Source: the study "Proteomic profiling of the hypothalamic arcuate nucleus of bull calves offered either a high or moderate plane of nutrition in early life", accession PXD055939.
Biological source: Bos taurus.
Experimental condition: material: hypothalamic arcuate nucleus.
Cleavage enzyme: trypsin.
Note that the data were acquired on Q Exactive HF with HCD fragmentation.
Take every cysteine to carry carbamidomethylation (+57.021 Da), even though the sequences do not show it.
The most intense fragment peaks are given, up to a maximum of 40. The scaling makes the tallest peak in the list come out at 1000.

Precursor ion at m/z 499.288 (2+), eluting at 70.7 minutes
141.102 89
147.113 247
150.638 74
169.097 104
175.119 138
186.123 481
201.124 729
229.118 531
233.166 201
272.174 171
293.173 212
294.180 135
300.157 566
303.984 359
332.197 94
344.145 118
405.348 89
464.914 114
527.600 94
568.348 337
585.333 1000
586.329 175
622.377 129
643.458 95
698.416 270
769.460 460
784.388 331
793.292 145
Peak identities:
y1 +R 175.119
y5 585.333
y5^2 293.173
y6 +L 698.416
y7 +A 769.460
b2 +DL 229.118
b3 +A 300.157
a2 201.124
Peptide: DLALPLAER
ID confidence: 0.95
Modifications: none | Theoretical neutral mass: 996.5604 Da | Explained intensity: 52% | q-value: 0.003 | From protein: Paternally-expressed gene 3 protein (PEG3, Q6H236) | Species: Bos taurus | Residues the ladder does not order: D1-L2, P5-E8